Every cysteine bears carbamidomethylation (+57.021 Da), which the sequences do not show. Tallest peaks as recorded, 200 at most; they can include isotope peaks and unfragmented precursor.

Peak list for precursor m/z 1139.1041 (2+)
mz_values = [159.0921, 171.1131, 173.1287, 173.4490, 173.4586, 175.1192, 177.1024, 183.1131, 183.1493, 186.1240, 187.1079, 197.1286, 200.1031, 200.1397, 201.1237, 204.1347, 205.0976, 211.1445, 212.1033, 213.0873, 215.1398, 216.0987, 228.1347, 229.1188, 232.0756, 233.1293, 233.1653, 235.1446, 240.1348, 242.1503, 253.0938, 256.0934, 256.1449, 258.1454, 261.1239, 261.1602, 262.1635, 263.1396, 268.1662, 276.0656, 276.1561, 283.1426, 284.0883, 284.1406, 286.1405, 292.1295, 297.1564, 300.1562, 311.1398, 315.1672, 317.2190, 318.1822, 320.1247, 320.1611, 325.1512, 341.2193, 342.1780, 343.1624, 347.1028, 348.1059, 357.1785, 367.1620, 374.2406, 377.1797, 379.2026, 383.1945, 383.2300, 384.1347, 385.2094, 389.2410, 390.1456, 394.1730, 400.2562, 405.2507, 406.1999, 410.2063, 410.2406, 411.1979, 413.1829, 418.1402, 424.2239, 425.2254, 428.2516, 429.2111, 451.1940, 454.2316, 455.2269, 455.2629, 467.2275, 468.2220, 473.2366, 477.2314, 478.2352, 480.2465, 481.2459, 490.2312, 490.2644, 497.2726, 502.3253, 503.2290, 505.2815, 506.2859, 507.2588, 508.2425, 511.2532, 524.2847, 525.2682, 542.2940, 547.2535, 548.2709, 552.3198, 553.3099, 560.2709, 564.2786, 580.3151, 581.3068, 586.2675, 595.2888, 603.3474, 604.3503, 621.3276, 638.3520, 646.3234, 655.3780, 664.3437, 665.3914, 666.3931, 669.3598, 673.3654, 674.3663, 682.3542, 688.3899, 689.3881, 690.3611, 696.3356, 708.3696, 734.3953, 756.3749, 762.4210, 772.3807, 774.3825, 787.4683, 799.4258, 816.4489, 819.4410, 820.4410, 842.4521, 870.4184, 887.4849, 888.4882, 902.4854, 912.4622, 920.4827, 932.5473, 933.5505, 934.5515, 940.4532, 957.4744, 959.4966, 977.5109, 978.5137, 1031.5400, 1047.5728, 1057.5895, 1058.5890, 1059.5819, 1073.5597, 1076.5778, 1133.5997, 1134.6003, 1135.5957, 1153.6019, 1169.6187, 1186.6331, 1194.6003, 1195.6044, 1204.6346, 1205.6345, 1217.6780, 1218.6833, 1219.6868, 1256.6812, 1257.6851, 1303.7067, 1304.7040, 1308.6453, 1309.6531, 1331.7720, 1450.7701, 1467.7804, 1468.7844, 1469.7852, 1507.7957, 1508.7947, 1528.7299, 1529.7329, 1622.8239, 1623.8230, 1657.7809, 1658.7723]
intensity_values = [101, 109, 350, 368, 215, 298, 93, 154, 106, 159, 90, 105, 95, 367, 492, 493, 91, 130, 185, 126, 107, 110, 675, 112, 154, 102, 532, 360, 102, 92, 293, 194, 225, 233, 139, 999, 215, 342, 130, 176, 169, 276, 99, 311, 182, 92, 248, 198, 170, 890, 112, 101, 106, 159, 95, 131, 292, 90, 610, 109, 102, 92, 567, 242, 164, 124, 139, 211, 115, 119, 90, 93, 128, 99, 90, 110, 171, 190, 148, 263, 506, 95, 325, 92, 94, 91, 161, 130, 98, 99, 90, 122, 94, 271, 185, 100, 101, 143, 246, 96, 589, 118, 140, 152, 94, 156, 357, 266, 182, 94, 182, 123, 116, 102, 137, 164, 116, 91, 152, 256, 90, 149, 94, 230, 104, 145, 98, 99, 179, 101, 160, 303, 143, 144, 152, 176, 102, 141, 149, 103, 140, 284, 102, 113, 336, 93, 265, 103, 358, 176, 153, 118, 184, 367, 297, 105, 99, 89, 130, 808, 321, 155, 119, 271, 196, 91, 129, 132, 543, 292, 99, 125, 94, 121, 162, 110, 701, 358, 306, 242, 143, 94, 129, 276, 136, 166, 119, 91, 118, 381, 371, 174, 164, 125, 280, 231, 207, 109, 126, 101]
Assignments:
y2 +GK: 204.1347
y3 +I: 317.2190
y4 +G: 374.2406
y5 +M: 505.2815
y6 +V: 604.3503
y8 +GT: 762.4210
y9 +G: 819.4410
y10 +T: 920.4827
y11 +G: 977.5109
y12 +V: 1076.5778
y13 +G: 1133.5997
y14 +A: 1204.6346
y15 +V: 1303.7067
y16 +F: 1450.7701
y17 +G: 1507.7957
y18 +D: 1622.8239
b2 +SL: 201.1237
b3 +N: 315.1672
b4 +L: 428.2516
b5 +N: 542.2940
b6 +I: 655.3780
b10: 1073.5597
y2-H2O: 186.1240
y2-NH3: 187.1079
y10-H2O: 902.4854
y11-H2O: 959.4966
y14-H2O: 1186.6331
b2-H2O: 183.1131
b3-H2O: 297.1564
b4-H2O: 410.2406
b5-H2O: 524.2847
b5-NH3: 525.2682
b6-NH3: 638.3520
b9-NH3: 957.4744
a2: 173.1287
a4: 400.2562
int GTG: 216.0987
int VAG: 228.1347
int VGT-H2O: 240.1348
int VGT: 258.1454
int IDG: 286.1405
int FVA: 318.1822
int DGF: 320.1247
int LNL: 341.2193
int NLN: 342.1780
int NID: 343.1624
int LNLN: 455.2629
y5 isotope: 506.2859
y9 isotope: 820.4410
y11 isotope: 978.5137
y13 isotope: 1134.6003
y13 2nd isotope: 1135.5957
y14 isotope: 1205.6345
y15 isotope: 1304.7040
y17 isotope: 1508.7947
y18 isotope: 1623.8230
What it could be:
- SLNLNIDGFVAGVGTGGTVMGIGK - 0.99
Theoretical neutral mass: 2276.1835 Da
Mass error: +4.5 ppm
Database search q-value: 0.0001
Protein: Pyridoxal-phosphate dependent protein (srpG2, D5RAF5)
Protein positions: 171-194
Protein's organism: Fusobacterium nucleatum
Order not fixed by the main ion series: S1-L2, G17-T18, G23-K24

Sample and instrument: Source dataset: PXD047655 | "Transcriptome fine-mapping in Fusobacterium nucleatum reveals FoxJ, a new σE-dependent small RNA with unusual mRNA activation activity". The sample originates from Fusobacterium nucleatum subsp. nucleatum ATCC 23726. Conditions of this sample: strain: ATCC 23726; material: cells; genome: NZ_CP028109.1. Digestion of the proteins employed trypsin. These are HCD spectra acquired on Orbitrap Fusion.